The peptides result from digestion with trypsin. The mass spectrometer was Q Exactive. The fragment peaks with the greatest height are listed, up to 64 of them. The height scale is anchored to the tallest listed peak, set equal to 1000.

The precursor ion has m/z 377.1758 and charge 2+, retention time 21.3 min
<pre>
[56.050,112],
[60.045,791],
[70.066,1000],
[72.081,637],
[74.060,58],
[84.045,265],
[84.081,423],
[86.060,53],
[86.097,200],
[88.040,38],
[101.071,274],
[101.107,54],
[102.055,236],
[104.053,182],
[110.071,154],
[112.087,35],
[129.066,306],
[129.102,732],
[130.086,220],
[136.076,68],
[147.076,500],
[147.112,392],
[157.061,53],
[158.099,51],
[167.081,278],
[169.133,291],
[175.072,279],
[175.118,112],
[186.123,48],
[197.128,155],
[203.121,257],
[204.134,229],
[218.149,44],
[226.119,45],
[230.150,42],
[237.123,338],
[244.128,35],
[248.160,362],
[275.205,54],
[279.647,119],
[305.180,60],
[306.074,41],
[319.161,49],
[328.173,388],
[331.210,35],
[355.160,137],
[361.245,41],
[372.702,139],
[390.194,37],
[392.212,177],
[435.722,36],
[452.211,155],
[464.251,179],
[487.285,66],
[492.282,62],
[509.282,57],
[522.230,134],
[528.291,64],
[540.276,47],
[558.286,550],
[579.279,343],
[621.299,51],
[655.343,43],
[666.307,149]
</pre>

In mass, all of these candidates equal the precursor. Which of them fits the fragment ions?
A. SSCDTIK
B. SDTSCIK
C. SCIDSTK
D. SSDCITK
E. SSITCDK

The peptide is SSDCITK (D).

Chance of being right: 99%
Peak identities: 60.045 a1 | 74.060 Imm-T | 84.081 Imm-K-NH3 | 86.097 Imm-L/I | 88.040 Imm-D | 101.107 Imm-K | 129.102 y1-H2O | 130.086 y1-NH3 | 147.076 a2 | 147.112 y1 | 157.061 b2-H2O | 175.072 b2 | 230.150 y2-H2O | 248.160 y2 | 306.074 internal SDC | 361.245 y3 | 464.251 y4 | 579.279 y5 | 666.307 y6